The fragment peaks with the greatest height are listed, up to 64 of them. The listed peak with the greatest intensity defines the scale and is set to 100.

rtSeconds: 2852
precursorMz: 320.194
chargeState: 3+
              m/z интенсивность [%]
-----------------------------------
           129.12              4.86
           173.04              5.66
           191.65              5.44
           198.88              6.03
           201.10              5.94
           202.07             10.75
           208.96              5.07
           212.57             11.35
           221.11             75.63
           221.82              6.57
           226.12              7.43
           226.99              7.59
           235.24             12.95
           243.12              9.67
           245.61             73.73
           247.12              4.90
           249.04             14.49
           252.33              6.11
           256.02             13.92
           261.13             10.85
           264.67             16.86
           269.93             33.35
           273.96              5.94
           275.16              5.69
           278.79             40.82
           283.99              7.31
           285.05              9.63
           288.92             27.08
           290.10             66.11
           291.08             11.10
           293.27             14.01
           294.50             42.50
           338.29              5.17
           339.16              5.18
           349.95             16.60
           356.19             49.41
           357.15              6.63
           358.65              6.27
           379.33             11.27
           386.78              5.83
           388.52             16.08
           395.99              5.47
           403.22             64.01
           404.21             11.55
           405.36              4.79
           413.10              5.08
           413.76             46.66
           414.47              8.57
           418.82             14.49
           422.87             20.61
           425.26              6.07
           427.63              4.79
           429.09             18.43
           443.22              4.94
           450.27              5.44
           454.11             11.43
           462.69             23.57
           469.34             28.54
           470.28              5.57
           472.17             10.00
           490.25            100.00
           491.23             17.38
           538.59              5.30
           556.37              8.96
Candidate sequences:
#1 NKILSIRD | 0.90
#2 KNLTVRVE | 0.05
Different peptides fit this precursor.
PTMs: none
Formula: C41H75N13O13
Calculated monoisotopic mass: 957.5607 Da
Bonds covered: 7 of 7
Precursor neutral mass: 957.560 Da
Order not shown by the fragments: none
Fragment matches (best match): y2 (290.10); y3 (403.22); y3(2+) (202.07); y4 (490.25); y4(2+) (245.61); y7(2+) (422.87); b2 (243.12); b3 (356.19); b4 (469.34); b4(2+) (235.24); b5 (556.37); b5(2+) (278.79); b7(2+) (413.76); b3-NH3 (339.16); b3+i (357.15); y3+i (404.21); b4+i (470.28); y4+i (491.23)

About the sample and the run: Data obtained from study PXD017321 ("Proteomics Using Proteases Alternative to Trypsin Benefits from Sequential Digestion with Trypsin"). The material is from Schizosaccharomyces pombe OY26. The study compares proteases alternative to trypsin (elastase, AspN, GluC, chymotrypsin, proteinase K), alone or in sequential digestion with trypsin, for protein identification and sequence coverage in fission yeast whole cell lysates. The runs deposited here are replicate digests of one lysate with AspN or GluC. Sample conditions: strain: oy26; material: whole cell lysate; extract: in-gel digest with GluC. Digestion: Glu-C. The peptide ions were fragmented by CID; the mass spectrometer was LTQ Orbitrap Elite. Fragment masses are of low resolution, good to about 0.5 m/z.